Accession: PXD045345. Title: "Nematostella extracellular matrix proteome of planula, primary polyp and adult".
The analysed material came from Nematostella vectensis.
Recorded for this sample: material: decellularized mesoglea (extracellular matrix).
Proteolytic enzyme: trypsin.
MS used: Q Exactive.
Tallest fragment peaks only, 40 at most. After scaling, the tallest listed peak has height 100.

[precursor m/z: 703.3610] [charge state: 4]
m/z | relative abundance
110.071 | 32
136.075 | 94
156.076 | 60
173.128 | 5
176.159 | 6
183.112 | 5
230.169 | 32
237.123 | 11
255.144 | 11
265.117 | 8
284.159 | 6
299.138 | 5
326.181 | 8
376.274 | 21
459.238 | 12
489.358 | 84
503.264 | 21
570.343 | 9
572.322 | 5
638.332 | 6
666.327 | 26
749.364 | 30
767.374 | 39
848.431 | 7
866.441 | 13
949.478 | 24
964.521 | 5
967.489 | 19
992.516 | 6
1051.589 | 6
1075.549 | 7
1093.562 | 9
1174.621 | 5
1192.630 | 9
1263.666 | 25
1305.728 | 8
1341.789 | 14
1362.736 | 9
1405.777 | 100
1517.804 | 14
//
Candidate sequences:
1. (+229.16)-DGTYTVTYYPDK(+229.16)PGMHTVAVH - secure, 99%
Monoisotopic mass: 2809.4151 Da; Matched intensity: 58%; Bonds covered: 10 of 20; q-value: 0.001; Protein match: Calponin-homology (CH) domain-containing protein (NEMVEDRAFT_v1g239614, A7RNL3); Residues: 1154-1174; Species: Nematostella vectensis; Observed mass: 2809.415 Da
Peak annotations:
ion	m/z
immonium Y	136.075
y1	156.076
b5	767.374
immonium H	110.071
cleaved tag	230.169
b5-H2O	749.364
b4	666.327
b7-H2O	949.478
b3	503.264
b7	967.489
y12	1517.804
b6	866.441
internal TY-CO	237.123
y2	255.144
internal PDK(+229.16)	570.343
y3	326.181
internal TY	265.117
y10	1305.728
b6-H2O	848.431
a4	638.332